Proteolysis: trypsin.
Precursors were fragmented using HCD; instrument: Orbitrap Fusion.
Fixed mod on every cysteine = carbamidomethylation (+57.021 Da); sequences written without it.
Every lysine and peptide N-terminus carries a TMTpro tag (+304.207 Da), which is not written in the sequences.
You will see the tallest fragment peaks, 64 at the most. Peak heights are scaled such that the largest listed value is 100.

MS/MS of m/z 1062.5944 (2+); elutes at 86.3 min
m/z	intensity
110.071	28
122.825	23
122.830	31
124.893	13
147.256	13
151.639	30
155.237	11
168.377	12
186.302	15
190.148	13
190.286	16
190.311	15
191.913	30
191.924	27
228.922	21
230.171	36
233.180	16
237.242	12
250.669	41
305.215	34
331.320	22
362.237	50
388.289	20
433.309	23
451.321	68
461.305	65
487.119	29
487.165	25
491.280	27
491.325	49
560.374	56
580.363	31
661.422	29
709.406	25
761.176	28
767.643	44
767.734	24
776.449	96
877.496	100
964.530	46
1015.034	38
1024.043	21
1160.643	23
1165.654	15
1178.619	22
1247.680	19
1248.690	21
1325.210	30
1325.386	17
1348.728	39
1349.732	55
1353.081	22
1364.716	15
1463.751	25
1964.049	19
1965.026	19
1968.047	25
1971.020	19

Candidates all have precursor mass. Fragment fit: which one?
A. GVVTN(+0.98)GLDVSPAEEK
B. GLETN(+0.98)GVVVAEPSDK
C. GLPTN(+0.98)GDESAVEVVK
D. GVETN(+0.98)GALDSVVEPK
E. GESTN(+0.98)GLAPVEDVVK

Answer: A
Matched b and y fragment ions: 15 for A, 2 for B, 2 for C, 3 for D and 3 for E.

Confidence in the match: very high
Interpreted peaks: 451.321 y1, 580.363 y2, 709.406 y3, 877.496 y5, 964.530 y6, 1178.619 y8, 1348.728 y10, 1463.751 y11, 362.237 b1, 461.305 b2, 560.374 b3, 661.422 b4, 776.449 b5, 1160.643 b9, 1247.680 b10, 433.309 a2, 305.215 intact tag, 1248.690 b10 M+1, 1349.732 y10 M+1